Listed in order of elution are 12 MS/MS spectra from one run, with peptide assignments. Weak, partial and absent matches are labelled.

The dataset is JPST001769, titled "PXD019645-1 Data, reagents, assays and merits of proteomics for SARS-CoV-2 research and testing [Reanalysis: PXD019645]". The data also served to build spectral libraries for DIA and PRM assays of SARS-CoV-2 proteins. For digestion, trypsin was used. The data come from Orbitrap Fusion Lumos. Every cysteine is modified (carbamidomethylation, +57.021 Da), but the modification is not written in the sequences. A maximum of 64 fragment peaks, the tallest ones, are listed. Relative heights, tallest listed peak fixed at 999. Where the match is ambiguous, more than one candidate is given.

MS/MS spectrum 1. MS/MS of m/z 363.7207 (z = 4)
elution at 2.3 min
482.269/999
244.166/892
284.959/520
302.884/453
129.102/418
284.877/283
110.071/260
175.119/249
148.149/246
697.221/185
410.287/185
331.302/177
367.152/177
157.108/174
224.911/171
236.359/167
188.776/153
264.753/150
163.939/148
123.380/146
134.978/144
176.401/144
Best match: unassigned
Neutral mass: 1450.854 Da

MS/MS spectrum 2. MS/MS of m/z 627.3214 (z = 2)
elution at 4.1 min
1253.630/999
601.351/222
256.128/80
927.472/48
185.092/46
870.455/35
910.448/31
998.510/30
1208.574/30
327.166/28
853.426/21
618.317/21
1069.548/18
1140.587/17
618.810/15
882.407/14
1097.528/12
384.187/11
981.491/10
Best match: no peptide assigned
Neutral mass: 1252.628 Da

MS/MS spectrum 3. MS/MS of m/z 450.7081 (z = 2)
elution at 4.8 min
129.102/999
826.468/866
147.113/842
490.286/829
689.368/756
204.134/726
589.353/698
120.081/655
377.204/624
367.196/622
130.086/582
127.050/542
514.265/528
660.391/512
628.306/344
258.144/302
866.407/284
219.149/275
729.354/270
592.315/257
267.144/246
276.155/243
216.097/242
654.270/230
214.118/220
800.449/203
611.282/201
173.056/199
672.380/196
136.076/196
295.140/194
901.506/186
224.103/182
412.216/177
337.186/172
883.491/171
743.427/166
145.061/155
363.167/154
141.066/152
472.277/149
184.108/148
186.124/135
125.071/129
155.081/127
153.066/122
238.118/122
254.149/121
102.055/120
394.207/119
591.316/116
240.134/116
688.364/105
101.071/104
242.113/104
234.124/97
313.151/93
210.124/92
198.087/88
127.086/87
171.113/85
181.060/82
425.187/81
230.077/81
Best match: not identified
Neutral mass: 899.402 Da

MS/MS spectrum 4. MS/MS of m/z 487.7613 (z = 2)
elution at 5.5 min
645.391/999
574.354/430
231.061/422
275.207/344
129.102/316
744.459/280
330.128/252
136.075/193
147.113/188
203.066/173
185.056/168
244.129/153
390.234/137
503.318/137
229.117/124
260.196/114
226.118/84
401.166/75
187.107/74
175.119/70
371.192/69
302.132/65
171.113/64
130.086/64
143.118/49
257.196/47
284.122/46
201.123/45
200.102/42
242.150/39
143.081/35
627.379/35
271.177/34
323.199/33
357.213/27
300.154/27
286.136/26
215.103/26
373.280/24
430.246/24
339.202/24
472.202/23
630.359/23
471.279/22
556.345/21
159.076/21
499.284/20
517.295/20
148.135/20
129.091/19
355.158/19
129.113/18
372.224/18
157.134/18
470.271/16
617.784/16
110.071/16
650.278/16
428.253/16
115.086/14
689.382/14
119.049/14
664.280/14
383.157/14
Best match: EAEAAVKEK
Probability correct: 35%
Alternatives: EAEAAVEKK, probability 10%
Neutral mass: 973.508 Da
Interpreted peaks for the first candidate: 645.391 is y6 | 574.354 is y5 | 129.102 is y1-H2O | 330.128 is b3 | 147.113 is y1 | 503.318 is y4 | 401.166 is b4 | 371.192 is int EAAV | 302.132 is a3 | 130.086 is y1-NH3 | 242.150 is int AAV | 627.379 is y6-H2O | 323.199 is y6²⁺ | 357.213 is int VKE | 339.202 is int VKE-H2O | 472.202 is b5 | 556.345 is y5-H2O | 428.253 is int AVKE | 383.157 is b4-H2O

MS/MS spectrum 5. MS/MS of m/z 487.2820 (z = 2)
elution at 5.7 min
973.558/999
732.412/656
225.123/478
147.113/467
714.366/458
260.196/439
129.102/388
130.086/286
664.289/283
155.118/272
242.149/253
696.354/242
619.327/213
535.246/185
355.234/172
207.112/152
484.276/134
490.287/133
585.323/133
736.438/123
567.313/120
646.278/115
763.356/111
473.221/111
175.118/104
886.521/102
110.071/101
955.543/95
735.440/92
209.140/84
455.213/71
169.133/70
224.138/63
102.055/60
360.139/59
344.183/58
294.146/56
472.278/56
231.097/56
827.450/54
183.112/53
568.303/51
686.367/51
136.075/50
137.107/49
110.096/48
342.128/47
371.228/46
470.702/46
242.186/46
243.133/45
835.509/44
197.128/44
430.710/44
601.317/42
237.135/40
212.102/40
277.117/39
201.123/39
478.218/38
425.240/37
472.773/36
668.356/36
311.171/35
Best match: unassigned
Neutral mass: 972.549 Da

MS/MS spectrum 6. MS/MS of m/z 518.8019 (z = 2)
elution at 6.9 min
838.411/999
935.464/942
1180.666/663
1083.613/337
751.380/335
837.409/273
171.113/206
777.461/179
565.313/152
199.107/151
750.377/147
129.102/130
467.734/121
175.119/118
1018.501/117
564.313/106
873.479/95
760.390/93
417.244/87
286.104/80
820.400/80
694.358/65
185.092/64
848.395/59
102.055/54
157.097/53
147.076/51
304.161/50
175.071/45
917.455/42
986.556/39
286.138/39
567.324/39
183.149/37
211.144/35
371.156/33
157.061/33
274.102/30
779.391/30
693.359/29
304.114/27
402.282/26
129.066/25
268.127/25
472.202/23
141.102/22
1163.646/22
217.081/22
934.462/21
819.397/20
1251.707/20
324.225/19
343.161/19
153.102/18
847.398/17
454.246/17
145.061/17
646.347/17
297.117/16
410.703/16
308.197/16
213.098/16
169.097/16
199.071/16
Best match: unknown
Neutral mass: 1035.589 Da

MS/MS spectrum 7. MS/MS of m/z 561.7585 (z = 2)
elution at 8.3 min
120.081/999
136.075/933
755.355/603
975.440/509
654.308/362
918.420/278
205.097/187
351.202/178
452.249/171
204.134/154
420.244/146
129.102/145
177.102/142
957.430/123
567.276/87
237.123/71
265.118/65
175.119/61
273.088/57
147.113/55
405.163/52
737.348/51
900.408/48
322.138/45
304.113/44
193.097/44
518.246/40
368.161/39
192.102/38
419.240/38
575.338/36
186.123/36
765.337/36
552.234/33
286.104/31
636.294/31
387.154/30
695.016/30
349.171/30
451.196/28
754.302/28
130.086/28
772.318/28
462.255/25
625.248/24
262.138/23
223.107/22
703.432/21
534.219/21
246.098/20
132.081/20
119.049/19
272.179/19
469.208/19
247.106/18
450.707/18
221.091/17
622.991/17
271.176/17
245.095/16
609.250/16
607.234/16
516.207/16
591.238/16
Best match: no reliable match
Neutral mass: 1121.502 Da

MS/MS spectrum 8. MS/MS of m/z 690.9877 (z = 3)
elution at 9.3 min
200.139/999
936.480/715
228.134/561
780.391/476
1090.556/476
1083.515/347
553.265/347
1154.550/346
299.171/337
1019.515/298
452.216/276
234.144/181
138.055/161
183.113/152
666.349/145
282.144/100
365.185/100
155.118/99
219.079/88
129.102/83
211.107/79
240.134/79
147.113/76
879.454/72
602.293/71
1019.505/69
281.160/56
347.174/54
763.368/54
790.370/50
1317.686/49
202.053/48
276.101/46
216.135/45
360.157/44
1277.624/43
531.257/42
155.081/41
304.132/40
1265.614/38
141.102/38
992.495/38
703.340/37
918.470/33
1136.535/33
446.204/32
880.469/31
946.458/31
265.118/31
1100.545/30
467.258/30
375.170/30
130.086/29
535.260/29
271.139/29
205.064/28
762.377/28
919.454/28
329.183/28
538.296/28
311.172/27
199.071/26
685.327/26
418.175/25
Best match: unknown
Neutral mass: 2069.941 Da

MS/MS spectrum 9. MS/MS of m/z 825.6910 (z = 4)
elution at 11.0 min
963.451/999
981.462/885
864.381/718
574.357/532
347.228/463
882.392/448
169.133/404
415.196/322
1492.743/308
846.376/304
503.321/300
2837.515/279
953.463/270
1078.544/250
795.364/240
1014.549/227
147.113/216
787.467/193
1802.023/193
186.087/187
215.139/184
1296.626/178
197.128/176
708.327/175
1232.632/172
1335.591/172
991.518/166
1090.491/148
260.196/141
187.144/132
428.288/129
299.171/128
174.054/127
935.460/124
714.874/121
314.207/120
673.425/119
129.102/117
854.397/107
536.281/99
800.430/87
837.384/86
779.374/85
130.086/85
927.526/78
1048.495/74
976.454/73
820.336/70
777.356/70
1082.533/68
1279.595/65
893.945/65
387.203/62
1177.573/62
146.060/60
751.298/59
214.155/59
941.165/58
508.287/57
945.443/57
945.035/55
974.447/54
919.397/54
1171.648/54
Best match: no reliable match
Neutral mass: 3298.735 Da

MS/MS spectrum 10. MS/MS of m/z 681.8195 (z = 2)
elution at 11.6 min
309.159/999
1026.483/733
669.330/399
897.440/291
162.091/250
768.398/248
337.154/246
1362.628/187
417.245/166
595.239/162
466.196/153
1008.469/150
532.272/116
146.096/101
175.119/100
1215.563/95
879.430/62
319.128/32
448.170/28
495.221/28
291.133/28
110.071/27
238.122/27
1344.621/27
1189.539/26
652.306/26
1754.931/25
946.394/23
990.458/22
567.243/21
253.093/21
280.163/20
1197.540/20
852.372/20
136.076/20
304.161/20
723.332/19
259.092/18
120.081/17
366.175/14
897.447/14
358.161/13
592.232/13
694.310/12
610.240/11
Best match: QPEEAM[+15.9949]PFLER
Probability correct: 70%
Alternatives: none found
Neutral mass: 1361.624 Da
Interpreted peaks: 337.154 is b3-H2O | 1362.628 is precursor | 417.245 is y3 | 466.196 is b4-H2O | 175.119 is y1 | 879.430 is y7 | 946.394 is b8 | 304.161 is y2 | 120.081 is imm(F)

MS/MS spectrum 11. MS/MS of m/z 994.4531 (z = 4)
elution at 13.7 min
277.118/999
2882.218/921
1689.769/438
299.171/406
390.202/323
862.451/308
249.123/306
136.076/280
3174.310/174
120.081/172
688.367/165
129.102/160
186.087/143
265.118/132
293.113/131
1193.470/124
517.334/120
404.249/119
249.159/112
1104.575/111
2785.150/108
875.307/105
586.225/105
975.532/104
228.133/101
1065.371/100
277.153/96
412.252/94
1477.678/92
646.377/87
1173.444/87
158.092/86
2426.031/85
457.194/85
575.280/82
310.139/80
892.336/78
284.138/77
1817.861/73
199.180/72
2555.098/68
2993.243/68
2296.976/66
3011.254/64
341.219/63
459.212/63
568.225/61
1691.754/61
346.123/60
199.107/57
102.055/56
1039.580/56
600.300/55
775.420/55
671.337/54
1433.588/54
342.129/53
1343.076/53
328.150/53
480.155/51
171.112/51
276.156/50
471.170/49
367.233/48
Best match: no reliable match
Neutral mass: 3973.783 Da

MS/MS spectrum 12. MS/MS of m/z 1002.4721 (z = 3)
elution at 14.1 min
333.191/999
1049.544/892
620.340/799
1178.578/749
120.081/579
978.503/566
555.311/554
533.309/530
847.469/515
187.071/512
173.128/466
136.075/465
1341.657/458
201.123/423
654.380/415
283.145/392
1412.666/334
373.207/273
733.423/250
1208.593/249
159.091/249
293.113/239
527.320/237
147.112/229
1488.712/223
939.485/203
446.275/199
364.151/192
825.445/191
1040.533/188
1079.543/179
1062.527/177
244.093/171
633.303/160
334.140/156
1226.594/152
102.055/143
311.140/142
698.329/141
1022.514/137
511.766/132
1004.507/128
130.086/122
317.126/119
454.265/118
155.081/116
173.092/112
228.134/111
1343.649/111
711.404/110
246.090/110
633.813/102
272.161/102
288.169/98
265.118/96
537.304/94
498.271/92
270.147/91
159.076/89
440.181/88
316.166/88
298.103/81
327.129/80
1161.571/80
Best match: none found
Neutral mass: 3004.394 Da